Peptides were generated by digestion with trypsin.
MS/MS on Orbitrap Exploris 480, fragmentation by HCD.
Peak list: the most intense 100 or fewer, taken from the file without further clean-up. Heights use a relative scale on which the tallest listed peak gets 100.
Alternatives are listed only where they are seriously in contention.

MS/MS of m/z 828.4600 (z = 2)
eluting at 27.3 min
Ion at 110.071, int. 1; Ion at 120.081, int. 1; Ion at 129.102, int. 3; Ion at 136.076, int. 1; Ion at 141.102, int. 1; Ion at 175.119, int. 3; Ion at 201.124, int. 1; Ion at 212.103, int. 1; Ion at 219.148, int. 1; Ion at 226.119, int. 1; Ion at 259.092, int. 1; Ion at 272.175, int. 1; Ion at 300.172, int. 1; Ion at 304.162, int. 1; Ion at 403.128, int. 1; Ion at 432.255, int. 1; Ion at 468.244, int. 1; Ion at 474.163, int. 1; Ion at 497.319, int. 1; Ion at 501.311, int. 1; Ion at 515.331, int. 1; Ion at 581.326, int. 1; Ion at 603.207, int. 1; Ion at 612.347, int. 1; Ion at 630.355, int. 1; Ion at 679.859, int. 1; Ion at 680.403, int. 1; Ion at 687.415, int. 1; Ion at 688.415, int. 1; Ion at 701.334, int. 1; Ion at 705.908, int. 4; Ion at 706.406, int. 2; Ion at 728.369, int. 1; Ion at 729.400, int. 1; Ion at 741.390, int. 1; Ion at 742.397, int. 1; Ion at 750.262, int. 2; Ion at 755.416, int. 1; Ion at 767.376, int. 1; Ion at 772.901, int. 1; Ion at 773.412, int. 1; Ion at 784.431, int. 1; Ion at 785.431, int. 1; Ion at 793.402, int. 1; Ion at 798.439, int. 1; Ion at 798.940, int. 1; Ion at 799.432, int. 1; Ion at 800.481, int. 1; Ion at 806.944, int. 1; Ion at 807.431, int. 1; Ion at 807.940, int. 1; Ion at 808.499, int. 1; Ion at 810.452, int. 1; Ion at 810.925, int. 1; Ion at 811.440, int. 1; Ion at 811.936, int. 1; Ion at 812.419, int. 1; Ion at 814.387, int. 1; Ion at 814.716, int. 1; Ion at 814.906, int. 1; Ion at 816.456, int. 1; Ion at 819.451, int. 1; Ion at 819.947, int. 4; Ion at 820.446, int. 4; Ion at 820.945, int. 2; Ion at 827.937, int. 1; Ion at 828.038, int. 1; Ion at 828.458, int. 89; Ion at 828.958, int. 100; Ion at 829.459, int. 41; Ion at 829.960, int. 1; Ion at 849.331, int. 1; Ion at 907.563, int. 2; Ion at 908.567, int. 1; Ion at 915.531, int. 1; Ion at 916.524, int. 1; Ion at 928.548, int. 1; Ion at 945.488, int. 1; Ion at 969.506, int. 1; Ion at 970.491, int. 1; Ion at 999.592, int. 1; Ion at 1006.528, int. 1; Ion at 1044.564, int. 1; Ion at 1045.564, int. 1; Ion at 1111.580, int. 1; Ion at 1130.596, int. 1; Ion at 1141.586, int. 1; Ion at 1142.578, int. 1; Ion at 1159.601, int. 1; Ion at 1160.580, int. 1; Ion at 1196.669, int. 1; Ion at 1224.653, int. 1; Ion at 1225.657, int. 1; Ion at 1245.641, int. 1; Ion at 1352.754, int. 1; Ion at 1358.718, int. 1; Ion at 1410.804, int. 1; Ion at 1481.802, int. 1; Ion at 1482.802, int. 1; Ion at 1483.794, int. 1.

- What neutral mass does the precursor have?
  Neutral mass: 1654.905 Da; formula: (m/z − 1.00728) × 2.

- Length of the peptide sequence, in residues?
  It contains 15 residues.

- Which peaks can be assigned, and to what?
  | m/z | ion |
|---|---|
| 828.958 | prec^2 iso1 |
| 828.458 | prec^2 |
| 829.459 | prec^2 iso2 |
| 819.947 | prec-NH3^2 |
| 820.446 | prec-NH3^2 iso1 |
| 129.102 | a2 |
| 175.119 | y1 |
| 820.945 | prec-NH3^2 iso2 |
| 687.415 | y6 |
| 819.451 | prec-H2O^2 |
| 829.960 | prec^2 iso3 |
| 1482.802 | y13-NH3 |
| 612.347 | b6 |
| 741.390 | b7 |
| 1481.802 | b14 |
| 1159.601 | y10 |
| 1044.564 | y9 |
| 915.531 | y8 |
| 969.506 | b9 |
| 1225.657 | b12 iso1 |
| 798.439 | y7-H2O |
| 1045.564 | y9 iso1 |
| 1224.653 | b12 |
| 688.415 | y6 iso1 |
| 497.319 | b5 |
| 799.432 | y7-NH3 |
| 742.397 | b7 iso1 |
| 1141.586 | y10-H2O |
| 1111.580 | b11 |
| 304.162 | y2 |
| 432.255 | y3 |
| 816.456 | y7 |
| 1352.754 | b13 |
| 1196.669 | a12 |
| 1483.794 | y13-NH3 iso1 |

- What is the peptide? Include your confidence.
  VGALRDEVEAAIKER
Probability: 99%
Alternatives: nothing close